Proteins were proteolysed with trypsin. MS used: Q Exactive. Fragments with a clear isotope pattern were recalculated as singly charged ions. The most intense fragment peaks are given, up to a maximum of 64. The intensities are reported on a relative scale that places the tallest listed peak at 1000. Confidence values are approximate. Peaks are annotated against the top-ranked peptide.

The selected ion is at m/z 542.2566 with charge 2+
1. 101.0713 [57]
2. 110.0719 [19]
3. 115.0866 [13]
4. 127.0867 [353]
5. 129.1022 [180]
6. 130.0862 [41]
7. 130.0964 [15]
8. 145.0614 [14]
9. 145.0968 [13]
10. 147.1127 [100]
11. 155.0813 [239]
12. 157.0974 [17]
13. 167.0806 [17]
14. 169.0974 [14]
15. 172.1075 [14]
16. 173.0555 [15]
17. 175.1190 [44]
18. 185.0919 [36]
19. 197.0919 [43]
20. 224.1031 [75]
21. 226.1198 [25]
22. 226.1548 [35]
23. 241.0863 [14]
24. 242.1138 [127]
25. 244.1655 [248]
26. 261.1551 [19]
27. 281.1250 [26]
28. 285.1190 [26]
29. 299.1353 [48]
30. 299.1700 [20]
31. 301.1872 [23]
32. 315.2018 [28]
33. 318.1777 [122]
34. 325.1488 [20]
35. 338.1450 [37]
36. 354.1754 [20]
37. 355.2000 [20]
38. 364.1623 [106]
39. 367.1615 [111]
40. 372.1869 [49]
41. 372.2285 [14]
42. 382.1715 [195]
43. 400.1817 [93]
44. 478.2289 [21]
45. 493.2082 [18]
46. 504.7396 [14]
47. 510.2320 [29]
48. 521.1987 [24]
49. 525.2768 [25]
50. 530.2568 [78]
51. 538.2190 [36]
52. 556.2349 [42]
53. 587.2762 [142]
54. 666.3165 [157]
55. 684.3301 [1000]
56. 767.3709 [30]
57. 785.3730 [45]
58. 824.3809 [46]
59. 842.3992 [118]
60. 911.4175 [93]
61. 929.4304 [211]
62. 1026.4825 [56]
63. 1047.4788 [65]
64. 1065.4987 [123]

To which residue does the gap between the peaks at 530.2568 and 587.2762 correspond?
The gap amounts to 57.0194; the matching residue is glycine (G) at residue mass 57.0215.

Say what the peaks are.
ion	m/z
a2	127.0867
y1-H2O	129.1022
y1-NH3	130.0862
int. SG	145.0614
y1	147.1127
b2	155.0813
int. PS-CO	157.0974
int. PS-H2O	167.0806
int. DG	173.0555
int. PS	185.0919
b3-H2O	224.1031
b3	242.1138
y2	261.1551
b4-H2O	281.1250
b4	299.1353
y3	318.1777
int. PGPD	367.1615
a5	372.1869
b5-H2O	382.1715
b5	400.1817
y11-H2O(2+)	504.7396
y5	530.2568
y6	587.2762
y7-H2O	666.3165
y7	684.3301
y8-H2O	767.3709
y8	785.3730
y9-H2O	824.3809
y9	842.3992
y10-H2O	911.4175
y10	929.4304
y11	1026.4825

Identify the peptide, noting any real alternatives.
- GPSGTPGPDGNK, probability 99%

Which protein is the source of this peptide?
Collagen alpha-2(I) chain isoform X1 (col1a2, Q6IQX2), residues 600 to 611.

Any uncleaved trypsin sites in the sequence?
Missed cleavages: none.